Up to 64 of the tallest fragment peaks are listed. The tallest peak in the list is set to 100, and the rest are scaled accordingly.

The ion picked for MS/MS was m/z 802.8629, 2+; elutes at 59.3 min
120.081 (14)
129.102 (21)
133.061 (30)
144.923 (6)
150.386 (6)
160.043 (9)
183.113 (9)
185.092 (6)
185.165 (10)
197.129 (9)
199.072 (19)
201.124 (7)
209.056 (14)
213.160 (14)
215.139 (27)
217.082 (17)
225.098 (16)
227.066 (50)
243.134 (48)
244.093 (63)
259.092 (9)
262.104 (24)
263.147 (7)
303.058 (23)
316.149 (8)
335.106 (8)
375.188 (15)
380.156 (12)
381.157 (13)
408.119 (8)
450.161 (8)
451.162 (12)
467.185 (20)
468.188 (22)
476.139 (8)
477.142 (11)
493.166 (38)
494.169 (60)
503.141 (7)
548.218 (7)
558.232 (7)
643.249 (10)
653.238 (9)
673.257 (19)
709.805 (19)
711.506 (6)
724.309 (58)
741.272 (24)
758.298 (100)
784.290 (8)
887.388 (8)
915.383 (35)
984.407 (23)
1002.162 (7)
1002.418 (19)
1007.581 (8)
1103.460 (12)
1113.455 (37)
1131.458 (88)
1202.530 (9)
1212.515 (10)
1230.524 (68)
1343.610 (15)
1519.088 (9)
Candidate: HSGFEDELSEVLEN
Assignment confidence: firm
Mods: none | Molecular formula: C68H101N17O28 | Bond coverage: 9 of 13 | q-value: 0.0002 | Source protein: Chromogranin-A (CHGA, P10645) | Residues: 97-110 | Protein's organism: Homo sapiens | Measured neutral mass: 1603.711 Da | Termini: one end was not made by the enzyme | Residues whose order the peaks leave open: H1-S2, G3-E5, E7-L8
Fragment matches: 1131.458 (b10), 1230.524 (b11), 244.093 (y2-18), 1113.455 (b10-18), 915.383 (b8), 133.061 (y1), 262.104 (y2), 984.407 (b9-18), 673.257 (b6), 1002.418 (b9), 225.098 (b2), 375.188 (y3), 1343.610 (b12), 120.081 (immonium F), 1103.460 (a10), 1212.515 (b11-18), 1202.530 (a11), 784.290 (b7-18), 887.388 (a8), 316.149 (int SEV), 558.232 (b5)

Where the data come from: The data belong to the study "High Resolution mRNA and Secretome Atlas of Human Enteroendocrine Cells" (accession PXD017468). The sample comes from Homo sapiens. The sample: material: organoid conditioned medium; treatment: forskolin; dose: 10 µM; time: 24 h secretion after 5 days differentiation; extract: 10 kDa filtrate, endogenous peptides. Protease for the digest: trypsin. For these measurements the instrument was Q Exactive HF and fragmentation was done by HCD.